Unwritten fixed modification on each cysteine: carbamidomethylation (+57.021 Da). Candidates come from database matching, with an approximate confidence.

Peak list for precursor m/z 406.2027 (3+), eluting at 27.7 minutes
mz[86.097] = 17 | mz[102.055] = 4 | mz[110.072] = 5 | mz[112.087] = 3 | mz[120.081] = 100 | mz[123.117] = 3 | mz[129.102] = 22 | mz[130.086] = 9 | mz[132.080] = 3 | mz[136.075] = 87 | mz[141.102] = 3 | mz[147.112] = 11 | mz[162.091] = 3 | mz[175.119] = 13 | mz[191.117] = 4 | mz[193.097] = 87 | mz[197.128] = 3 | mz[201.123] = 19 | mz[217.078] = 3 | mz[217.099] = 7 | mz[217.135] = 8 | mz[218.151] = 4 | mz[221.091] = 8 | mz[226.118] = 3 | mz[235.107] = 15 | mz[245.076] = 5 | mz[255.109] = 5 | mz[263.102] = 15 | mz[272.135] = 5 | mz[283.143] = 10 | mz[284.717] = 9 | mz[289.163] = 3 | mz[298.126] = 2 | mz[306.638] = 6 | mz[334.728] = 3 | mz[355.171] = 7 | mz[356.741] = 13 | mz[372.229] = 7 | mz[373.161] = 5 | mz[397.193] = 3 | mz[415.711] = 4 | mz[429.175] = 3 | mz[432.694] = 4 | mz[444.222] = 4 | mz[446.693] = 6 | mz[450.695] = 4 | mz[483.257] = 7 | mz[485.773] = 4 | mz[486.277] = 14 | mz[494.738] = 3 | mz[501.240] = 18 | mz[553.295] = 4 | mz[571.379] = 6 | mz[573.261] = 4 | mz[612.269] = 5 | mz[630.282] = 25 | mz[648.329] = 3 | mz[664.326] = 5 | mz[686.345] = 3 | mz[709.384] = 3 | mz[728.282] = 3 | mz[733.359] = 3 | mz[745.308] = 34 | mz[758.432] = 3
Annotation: 136.075 imm(Y), 129.102 y1-H2O, 201.123 a2, 86.097 imm(L/I), 147.112 y1, 130.086 y1-NH3, 110.072 imm(H), 444.222 y9^2, 415.711 y8^2, 494.738 y10^2, 733.359 y7
Rank 1: DLTGPSHAGAYK [90%]
Chemical formula: C53H81N15O18; Calculated monoisotopic mass: 1215.5884 Da; Mass error: -1.7 ppm; Backbone bonds with an ion: 5 of 11; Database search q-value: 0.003; Measured neutral mass: 1215.586 Da

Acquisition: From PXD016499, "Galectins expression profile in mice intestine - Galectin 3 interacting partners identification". The origin of the sample is Mus musculus. Experimental condition: strain: C57BL/6; material: jejunum enterocytes. The peptides result from digestion with trypsin. The fragments were produced by HCD.